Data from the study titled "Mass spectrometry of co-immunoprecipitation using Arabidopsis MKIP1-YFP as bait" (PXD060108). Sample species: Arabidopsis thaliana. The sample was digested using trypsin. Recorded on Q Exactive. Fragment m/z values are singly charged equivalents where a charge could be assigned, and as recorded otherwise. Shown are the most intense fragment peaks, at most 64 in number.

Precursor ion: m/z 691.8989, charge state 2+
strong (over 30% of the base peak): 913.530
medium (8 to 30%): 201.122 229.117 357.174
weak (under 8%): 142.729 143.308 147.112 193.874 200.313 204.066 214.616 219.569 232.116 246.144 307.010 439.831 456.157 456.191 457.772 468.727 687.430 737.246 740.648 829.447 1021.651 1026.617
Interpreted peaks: 147.112 is y_1+, 687.430 is y_6+, 913.530 is y_8+, 1026.617 is y_9+, 229.117 is b_2+, 357.174 is b_3+, 201.122 is a_2+
Interpretation: DLQLPESILNIK (90%)
Modifications: none
Calculated mass: 1381.7817 Da
Bonds covered: 5 of 11
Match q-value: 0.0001
Precursor neutral mass: 1381.783 Da